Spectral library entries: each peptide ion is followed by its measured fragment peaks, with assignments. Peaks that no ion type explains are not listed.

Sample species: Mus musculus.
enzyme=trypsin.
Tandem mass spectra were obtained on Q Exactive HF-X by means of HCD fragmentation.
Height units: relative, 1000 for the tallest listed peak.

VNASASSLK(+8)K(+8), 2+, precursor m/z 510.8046
72.082 (1000) Imm-V;
86.097 (496) Imm-L/I;
137.117 (254) y1-H2O;
214.119 (652) b2;
285.155 (151) b3;
291.236 (128) y2;
649.421 (237) y6;
736.455 (381) y7;
807.490 (389) y8;
904.508 (52) y9-NH3;
921.536 (205) y9
ID confidence: 99%

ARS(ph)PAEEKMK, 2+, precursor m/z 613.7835
104.053 (76) Imm-M;
129.103 (840) y1-H2O;
130.087 (126) y1-NH3;
147.113 (287) y1;
211.119 (81) b2-NH3;
228.146 (68) b2;
278.154 (250) y2;
297.168 (181) b3-H3PO4;
378.118 (35) b3-NH3;
395.146 (186) b3;
406.249 (93) y3;
491.742 (95) b9-H3PO4^2;
564.796 (1000) precursor-H3PO4^2;
723.339 (49) b7-H3PO4;
821.317 (116) b7;
832.422 (208) y7;
851.438 (82) b8-H3PO4;
949.403 (142) b8;
982.473 (45) b9-H3PO4
ID confidence: 99%